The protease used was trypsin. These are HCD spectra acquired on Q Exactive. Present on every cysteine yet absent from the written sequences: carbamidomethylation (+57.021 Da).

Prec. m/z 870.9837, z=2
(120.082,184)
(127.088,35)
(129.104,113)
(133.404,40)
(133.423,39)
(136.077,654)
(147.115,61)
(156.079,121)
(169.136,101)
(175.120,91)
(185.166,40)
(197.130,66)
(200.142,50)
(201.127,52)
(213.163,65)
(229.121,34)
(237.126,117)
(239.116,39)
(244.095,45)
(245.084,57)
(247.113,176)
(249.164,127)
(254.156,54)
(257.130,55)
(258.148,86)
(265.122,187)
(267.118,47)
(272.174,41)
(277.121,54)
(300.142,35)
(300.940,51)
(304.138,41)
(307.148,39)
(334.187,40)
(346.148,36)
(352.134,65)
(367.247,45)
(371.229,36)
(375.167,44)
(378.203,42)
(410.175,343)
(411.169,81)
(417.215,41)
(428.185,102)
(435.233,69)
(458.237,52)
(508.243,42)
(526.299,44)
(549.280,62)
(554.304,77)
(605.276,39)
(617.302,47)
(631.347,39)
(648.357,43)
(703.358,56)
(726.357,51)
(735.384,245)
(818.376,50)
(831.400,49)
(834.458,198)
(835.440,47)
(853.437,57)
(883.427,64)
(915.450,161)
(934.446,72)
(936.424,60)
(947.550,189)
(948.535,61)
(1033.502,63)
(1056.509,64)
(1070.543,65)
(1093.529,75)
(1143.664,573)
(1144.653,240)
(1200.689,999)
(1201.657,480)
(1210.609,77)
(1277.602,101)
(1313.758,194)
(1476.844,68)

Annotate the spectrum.
y1+ +R (175.120), y3+ +PY (435.233), y4+ +N (549.280), y5+ +V (648.357), y6+ +S (735.384), y7+ +V (834.458), y8+ +L (947.550), y10+ +PV (1143.664), y11+ +G (1200.689), y12+ +I (1313.758), y13+ +Y (1476.844), b2+ +YT (265.122), b3+ +Y (428.185), b2-H2O+ (247.113), b3-H2O+ (410.175), a2+ (237.126), PV-CO internal (169.136), VL-CO internal (185.166), PV internal (197.130), VL internal (213.163), NPY internal (375.167), TYI internal (378.203), imm Y (136.077)

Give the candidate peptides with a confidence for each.
YTYIGPVLVSVNPYR
Reliability: 0.99
Next best: none in contention

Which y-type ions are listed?
y1, y3, y4, y5, y6, y7, y8, y10, y11, y12 and y13.

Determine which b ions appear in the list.
b2 and b3.

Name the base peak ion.
You are looking at y11+ at m/z 1200.689, which corresponds to the last 11 residues (GPVLVSVNPYR), charge 1+.

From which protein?
Unconventional myosin-Ic (MYO1C, O00159), residues 77 to 91.